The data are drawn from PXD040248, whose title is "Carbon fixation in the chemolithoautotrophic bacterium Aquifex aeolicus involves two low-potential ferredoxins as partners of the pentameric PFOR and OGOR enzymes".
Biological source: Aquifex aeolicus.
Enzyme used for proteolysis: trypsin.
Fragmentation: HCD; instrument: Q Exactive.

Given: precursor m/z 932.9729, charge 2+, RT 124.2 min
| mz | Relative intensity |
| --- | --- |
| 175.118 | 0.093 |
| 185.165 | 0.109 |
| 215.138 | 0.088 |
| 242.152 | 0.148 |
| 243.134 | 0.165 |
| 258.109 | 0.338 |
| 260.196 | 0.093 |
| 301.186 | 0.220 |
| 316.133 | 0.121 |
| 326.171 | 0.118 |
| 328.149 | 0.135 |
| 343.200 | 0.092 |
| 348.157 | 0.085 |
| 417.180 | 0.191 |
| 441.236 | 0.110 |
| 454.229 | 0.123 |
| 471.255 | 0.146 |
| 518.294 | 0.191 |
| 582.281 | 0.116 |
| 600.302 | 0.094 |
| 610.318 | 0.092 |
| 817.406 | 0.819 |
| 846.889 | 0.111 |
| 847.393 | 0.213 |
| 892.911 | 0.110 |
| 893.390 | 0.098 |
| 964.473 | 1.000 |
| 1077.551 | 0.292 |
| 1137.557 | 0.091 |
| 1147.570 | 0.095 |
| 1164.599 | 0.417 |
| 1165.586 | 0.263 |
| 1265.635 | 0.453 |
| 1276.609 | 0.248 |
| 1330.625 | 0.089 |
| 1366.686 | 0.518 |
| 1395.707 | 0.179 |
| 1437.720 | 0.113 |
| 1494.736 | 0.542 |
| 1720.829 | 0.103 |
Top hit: GAELGATTSIFPSDEITR
Certainty: high, 90%
Theoretical neutral mass: 1863.9214 Da
Precursor mass error: +5.3 ppm
Intensity explained: 65%
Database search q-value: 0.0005
Protein match: Aconitate hydratase A (aco, O67656)
Neutral mass: 1863.931 Da
Termini: one end was not made by the enzyme
Peaks accounted for: y1 (175.118); y4 (518.294); y7 (817.406); y8 (964.473); y9 (1077.551); y10 (1164.599); y11 (1265.635); y12 (1366.686); y13 (1437.720); y14 (1494.736); b3 (258.109); b7 (600.302); y10-NH3 (1147.570); b7-H2O (582.281); int(IT) (215.138); int(LGA) (242.152); int(EL) (243.134); int(LGAT) (343.200)